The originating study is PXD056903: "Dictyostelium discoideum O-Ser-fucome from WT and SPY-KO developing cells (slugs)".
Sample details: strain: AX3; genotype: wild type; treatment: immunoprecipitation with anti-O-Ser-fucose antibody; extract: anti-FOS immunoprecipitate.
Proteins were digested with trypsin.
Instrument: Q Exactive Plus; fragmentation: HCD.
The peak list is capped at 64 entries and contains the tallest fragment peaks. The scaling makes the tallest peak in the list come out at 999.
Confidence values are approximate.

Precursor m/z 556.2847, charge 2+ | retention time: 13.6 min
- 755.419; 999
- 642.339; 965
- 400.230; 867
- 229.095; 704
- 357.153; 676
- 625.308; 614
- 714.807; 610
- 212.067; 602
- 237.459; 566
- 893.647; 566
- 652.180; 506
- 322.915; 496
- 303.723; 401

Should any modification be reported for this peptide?
No, nothing to report.

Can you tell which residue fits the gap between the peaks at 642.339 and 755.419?
Observed difference: 113.080. Matching residue: leucine or isoleucine (L/I). Residue mass: 113.084.

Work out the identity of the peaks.
755.419 -> y6 | 642.339 -> y5 | 400.230 -> y3 | 229.095 -> b2 | 357.153 -> b3 | 625.308 -> y5-NH3 | 212.067 -> b2-NH3

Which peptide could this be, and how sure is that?
1. NNQLQNPQR	99%